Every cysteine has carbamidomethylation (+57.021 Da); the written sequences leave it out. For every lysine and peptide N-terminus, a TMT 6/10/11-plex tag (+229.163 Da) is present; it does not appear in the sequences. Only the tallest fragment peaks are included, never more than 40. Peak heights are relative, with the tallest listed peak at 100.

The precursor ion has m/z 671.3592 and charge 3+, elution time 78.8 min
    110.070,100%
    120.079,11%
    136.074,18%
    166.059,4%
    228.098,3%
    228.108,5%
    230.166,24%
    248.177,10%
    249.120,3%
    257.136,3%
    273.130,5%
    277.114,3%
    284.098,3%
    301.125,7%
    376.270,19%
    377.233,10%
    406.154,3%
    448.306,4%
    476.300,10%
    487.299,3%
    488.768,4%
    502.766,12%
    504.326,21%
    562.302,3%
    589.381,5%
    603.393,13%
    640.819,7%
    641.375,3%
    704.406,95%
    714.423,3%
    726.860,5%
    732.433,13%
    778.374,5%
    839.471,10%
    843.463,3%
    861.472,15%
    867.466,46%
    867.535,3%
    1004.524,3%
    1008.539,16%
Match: FVLDYHFEEVQK
Certainty: near certain, 99%
Formula: C90[13C]8H144N18[15N]2O25 | Monoisotopic mass: 2011.0821 Da | Share of listed intensity explained: 90% | Backbone bonds with an ion: 11 of 11 | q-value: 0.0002 | Species: Mus musculus | Neutral mass: 2011.056 Da
Peak labels: immonium H at 110.07; b4 at 704.41; b5 at 867.47; intact tag at 230.17; y2 at 504.33; y1 at 376.27; immonium Y at 136.07; y6 at 1008.54; y5 at 861.47; y3 at 603.39; y4 at 732.43; b6 2+ at 502.77; immonium F at 120.08; b1 at 377.23; a5 at 839.47; b2 at 476.30; YH internal at 301.13; b8 2+ at 640.82; YH-CO internal at 273.13; b3 at 589.38; a2 at 448.31; b6 at 1004.52; y2-NH3 at 487.30; y5-H2O at 843.46; y4-H2O at 714.42; FE-CO internal at 249.12; FEE internal at 406.15; FE internal at 277.11

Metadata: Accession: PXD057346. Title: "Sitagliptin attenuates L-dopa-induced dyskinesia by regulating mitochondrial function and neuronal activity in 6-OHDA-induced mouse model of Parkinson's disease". The sample under study is from Mus musculus. Conditions of this sample: run type: fraction series; material: striatum; mixed conditions: vehicle + L-dopa and sitagliptin + L-dopa; fraction: fraction 05. Protein digestion was performed with trypsin. How were the spectra acquired? On Orbitrap Exploris 240, using HCD.